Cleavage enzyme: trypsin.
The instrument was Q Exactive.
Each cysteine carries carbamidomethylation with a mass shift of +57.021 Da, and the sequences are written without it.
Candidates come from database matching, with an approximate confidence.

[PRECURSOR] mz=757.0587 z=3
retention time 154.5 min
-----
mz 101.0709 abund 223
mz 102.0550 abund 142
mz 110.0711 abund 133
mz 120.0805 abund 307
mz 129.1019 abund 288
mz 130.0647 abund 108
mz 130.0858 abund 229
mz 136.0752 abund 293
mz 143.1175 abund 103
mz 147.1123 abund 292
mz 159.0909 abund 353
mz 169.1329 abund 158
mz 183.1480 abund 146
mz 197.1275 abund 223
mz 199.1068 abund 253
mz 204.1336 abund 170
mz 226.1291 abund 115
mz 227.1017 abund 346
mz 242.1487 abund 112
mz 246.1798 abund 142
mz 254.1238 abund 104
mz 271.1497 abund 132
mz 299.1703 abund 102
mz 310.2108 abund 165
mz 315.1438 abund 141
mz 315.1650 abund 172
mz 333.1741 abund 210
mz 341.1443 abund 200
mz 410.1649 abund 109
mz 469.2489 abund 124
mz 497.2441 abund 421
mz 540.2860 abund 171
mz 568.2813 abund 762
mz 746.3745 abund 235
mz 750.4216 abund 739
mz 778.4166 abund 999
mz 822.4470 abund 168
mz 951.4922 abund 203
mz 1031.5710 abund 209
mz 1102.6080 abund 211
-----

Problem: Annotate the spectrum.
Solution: immonium Q = 101.07; immonium E = 102.06; y1-H2O = 129.10; y1-NH3 = 130.09; immonium Y = 136.08; y1 = 147.11; immonium W = 159.09; PE-CO internal = 199.11; PE internal = 227.10; y2 = 246.18; b2-NH3 = 254.12; b2 = 271.15; WQ internal = 315.14; NSL internal = 315.17; b6 2+ = 333.17; NPE internal = 341.14; a4 = 469.25; b4 = 497.24; a5 = 540.29; b5 = 568.28; y12 2+ = 746.37; a7 = 750.42; b7 = 778.42; y6 = 822.45; y7 = 951.49

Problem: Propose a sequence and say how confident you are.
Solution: RNPEAPLPENSLEYWQVVK
Conf.: confident

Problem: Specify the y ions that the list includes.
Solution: y1, y2, y6, y7 and y12.